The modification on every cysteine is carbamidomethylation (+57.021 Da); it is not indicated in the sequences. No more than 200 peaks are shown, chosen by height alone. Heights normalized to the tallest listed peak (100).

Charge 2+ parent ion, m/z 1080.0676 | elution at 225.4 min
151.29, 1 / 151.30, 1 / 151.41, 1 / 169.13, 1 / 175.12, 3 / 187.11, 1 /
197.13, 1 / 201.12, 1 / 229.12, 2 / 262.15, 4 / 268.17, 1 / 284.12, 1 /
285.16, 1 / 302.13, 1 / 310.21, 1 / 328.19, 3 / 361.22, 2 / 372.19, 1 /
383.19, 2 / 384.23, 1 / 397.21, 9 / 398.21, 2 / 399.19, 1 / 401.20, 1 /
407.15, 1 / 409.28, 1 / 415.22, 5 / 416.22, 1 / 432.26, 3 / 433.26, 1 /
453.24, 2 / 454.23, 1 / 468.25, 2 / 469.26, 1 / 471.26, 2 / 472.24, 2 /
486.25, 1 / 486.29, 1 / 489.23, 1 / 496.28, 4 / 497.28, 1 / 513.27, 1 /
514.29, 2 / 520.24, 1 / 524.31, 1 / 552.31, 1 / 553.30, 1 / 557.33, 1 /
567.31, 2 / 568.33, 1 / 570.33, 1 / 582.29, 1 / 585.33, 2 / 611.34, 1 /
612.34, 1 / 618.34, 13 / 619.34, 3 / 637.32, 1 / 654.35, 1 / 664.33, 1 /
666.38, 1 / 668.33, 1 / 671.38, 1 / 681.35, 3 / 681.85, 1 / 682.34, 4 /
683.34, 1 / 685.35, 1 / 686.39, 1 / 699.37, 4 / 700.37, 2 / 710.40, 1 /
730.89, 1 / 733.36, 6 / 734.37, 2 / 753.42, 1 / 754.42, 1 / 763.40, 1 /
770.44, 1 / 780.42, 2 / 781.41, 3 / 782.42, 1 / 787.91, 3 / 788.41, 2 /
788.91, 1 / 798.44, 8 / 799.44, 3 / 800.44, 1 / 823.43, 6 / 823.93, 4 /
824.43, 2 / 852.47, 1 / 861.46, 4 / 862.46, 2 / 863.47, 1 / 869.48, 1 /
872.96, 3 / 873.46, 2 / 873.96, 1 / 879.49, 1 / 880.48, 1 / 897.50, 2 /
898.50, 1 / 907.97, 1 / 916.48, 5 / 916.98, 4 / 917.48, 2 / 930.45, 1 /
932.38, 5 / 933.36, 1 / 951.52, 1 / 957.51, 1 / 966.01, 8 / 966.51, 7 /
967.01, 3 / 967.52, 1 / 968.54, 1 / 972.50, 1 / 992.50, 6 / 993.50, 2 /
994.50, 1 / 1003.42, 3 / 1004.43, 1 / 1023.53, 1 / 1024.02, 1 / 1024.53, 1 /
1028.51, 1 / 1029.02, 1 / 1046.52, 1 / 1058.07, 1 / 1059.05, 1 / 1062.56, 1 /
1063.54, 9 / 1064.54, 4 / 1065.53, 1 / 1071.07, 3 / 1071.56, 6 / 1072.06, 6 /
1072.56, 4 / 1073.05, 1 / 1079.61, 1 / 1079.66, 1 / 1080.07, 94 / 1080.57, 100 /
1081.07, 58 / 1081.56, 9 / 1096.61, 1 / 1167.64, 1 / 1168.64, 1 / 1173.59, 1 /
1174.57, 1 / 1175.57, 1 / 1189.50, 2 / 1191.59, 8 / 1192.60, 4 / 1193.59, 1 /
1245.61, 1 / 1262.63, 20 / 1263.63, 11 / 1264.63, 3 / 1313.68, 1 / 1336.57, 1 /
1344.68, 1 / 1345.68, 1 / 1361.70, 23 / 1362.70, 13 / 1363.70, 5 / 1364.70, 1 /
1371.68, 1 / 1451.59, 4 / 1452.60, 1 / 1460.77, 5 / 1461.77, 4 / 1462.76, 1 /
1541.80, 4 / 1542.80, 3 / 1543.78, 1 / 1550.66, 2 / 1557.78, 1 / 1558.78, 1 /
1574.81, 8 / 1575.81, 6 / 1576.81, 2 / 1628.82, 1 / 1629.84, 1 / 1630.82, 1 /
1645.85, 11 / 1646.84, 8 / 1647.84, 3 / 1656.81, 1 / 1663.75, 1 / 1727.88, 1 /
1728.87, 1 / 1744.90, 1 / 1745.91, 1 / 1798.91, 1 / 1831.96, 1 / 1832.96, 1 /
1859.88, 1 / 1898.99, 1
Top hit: LDVSVANVVAQAMKE[Methyl]WATGR
P(correct): 0.80
Fragment matches: 175.12 y1; 733.36 y6; 861.46 y7; 992.50 y8; 1063.54 y9; 1191.59 y10; 1262.63 y11; 1361.70 y12; 681.35 y12(2+); 1460.77 y13; 730.89 y13(2+); 1574.81 y14; 787.91 y14(2+); 1645.85 y15; 823.43 y15(2+); 1744.90 y16; 872.96 y16(2+); 1831.96 y17; 916.48 y17(2+); 966.01 y18(2+); 1023.53 y19(2+); 229.12 b2; 328.19 b3; 415.22 b4; 514.29 b5; 585.33 b6; 699.37 b7; 798.44 b8; 897.50 b9; 968.54 b10; 1096.61 b11; 1167.64 b12; 1046.52 y9-NH3; 1173.59 y10-H2O; 1174.57 y10-NH3; 1245.61 y11-NH3; 1344.68 y12-NH3; 1557.78 y14-NH3; 1628.82 y15-NH3; 1727.88 y16-NH3; 907.97 y17-NH3(2+); 957.51 y18-NH3(2+); 397.21 b4-H2O; 496.28 b5-H2O; 567.31 b6-H2O; 682.34 b7-NH3; 780.42 b8-H2O; 781.41 b8-NH3; 879.49 b9-H2O; 880.48 b9-NH3; 951.52 b10-NH3; 201.12 a2; 486.29 a5; 557.33 a6; 770.44 a8; 1071.07 prec-H2O(2+); 1071.56 prec-NH3(2+); 1080.07 prec(2+); 187.11 VS internal; 284.12 DVS-H2O internal; 285.16 VAN internal; 302.13 DVS internal; 372.19 SVAN internal; 384.23 VANV internal; 401.20 DVSV internal; 398.21 b4-H2O 13C; 416.22 b4 13C; 497.28 b5-H2O 13C; 681.85 y12(2+) 13C; 683.34 b7-NH3 13C; 700.37 b7 13C; 734.37 y6 13C; 782.42 b8-NH3 13C; 788.41 y14(2+) 13C; 788.91 y14(2+) 13C2; 799.44 b8 13C; 800.44 b8 13C2; 823.93 y15(2+) 13C; 824.43 y15(2+) 13C2; 862.46 y7 13C; 863.47 y7 13C2; 873.46 y16(2+) 13C; 873.96 y16(2+) 13C2; 898.50 b9 13C; 916.98 y17(2+) 13C; 917.48 y17(2+) 13C2; 966.51 y18(2+) 13C; 967.01 y18(2+) 13C2; 967.52 y18(2+) 13C3; 993.50 y8 13C; 994.50 y8 13C2; 1024.02 y19(2+) 13C; 1024.53 y19(2+) 13C2; 1064.54 y9 13C; 1065.53 y9 13C2; 1072.06 prec-NH3(2+) 13C; 1072.56 prec-NH3(2+) 13C2; 1073.05 prec-NH3(2+) 13C3; 1080.57 prec(2+) 13C; 1081.07 prec(2+) 13C2; 1081.56 prec(2+) 13C3; 1168.64 b12 13C; 1175.57 y10-NH3 13C; 1192.60 y10 13C; 1193.59 y10 13C2; 1263.63 y11 13C; 1264.63 y11 13C2; 1345.68 y12-NH3 13C; 1362.70 y12 13C; 1363.70 y12 13C2; 1364.70 y12 13C3; 1461.77 y13 13C; 1462.76 y13 13C2; 1558.78 y14-NH3 13C; 1575.81 y14 13C; 1576.81 y14 13C2; 1629.84 y15-NH3 13C; 1646.84 y15 13C; 1647.84 y15 13C2; 1745.91 y16 13C; 1832.96 y17 13C

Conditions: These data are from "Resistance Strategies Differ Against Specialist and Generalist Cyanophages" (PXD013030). Recorded for this sample: organism: Synechococcus; treatment: cyanophage infection. Digestion enzyme: trypsin. Fragmentation by HCD; spectra measured on Q Exactive.